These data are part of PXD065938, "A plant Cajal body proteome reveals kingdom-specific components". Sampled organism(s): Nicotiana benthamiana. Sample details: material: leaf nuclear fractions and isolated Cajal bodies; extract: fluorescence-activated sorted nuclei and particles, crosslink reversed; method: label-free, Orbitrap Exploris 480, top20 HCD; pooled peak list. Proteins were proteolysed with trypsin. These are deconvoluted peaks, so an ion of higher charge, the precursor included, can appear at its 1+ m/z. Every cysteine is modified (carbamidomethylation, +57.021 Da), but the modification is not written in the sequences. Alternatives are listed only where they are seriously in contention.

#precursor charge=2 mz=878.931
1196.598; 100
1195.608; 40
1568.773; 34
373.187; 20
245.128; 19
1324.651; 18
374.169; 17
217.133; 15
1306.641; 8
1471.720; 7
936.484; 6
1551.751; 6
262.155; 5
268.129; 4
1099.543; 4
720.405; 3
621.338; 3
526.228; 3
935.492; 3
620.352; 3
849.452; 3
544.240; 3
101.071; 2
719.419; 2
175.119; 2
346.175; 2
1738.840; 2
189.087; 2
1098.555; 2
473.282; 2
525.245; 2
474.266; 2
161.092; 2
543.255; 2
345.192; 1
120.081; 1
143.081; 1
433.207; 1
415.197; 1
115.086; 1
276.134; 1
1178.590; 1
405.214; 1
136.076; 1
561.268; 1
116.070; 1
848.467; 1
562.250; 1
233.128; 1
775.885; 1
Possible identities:
  STPFQPYSEVFGLQ(+0.98)R (confidence 45%)
  STPFQ(+0.98)PYSEVFGLQR (confidence 40%)
Observed mass: 1755.847 Da
Annotation for the leading candidate:
1196.60	y10
1568.77	y13
373.19	int(PFQ)
245.13	int(PF)
1324.65	y11
217.13	int(PF-CO)
1306.64	y11-H2O
1471.72	y12
936.48	y8
1551.75	y13-NH3
268.13	b3-H2O
1099.54	y9
720.41	y6
621.34	y5
849.45	y7
544.24	b5-NH3
101.07	immonium Q
175.12	y1
346.18	int(TPF)
189.09	b2
474.27	y4
161.09	a2
543.26	b5-H2O
120.08	immonium F
433.21	b4
415.20	b4-H2O
276.13	int(FQ)
1178.59	y10-H2O
405.21	a4
136.08	immonium Y
561.27	b5
775.89	y13-H2O 2+